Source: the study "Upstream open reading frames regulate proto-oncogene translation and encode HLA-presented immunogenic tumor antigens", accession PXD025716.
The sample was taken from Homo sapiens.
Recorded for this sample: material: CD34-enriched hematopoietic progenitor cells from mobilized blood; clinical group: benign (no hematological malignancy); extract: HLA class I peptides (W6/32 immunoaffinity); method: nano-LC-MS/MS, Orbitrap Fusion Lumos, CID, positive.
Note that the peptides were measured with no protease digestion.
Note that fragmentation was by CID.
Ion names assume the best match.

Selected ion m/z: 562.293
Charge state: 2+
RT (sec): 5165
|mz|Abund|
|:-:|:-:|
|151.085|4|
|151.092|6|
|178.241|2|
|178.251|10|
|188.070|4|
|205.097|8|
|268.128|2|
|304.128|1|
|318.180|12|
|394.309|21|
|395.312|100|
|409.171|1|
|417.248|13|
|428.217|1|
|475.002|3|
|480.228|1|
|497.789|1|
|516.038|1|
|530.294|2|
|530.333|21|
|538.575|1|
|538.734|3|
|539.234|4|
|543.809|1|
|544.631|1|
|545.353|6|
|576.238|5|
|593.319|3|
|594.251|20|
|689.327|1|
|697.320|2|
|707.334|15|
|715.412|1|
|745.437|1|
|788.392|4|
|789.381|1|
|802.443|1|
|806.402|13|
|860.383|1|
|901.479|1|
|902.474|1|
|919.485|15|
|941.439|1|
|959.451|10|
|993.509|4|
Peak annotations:
  205.097 y1 +W
  318.180 y2 +L
  417.248 y3 +V
  530.333 y4 +I
  715.412 y6 +GQ
  802.443 y7 +S
  409.171 b4
  594.251 b6 +GQ
  707.334 b7 +I
  806.402 b8 +V
  919.485 b9 +L
  304.128 b3-H2O
  576.238 b6-H2O
  689.327 b7-H2O
  788.392 b8-H2O
  789.381 b8-NH3
  901.479 b9-H2O
Peptide candidates:
  GTYSGQIVLW (near certain)
Modified residues: none
Formula: C53H78N12O15
Monoisotopic mass: 1122.5710 Da
Backbone bonds with an ion: 6 of 9
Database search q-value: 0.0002
Precursor neutral mass: 1122.571 Da
Residues whose order the peaks leave open: G1-Y3, G5-Q6
Probably mixed in: ATLM(+15.99)YTYVF [z=2] - y3 428.217, b6 697.320, b7 860.383, b8 959.451